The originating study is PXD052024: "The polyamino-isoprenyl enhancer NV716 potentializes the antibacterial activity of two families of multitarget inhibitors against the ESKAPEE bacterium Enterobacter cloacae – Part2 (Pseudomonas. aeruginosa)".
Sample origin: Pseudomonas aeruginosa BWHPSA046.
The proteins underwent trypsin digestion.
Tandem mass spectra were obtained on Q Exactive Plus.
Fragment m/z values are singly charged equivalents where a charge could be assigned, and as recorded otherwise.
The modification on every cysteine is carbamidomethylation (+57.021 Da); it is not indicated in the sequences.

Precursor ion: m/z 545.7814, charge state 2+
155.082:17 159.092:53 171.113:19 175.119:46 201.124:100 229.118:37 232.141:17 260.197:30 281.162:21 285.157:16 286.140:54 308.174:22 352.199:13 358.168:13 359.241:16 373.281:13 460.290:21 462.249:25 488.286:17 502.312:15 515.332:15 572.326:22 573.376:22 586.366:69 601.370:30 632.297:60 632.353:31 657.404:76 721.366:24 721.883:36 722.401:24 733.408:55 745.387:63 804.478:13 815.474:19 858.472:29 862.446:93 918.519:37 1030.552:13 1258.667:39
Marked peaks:
175.119 y1
359.241 y3
460.290 y4
573.376 y5
733.408 y6
862.446 y7
229.118 b2
358.168 b3
201.124 a2
Proposed sequence: DIECLTLAR - firm
Modifications: only the fixed ones
Molecular formula: C45H79N13O16S
Monoisotopic mass: 1089.5488 Da
Error: -0.5 ppm
Bond coverage: 6 of 8
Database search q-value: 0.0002
Observed mass: 1089.548 Da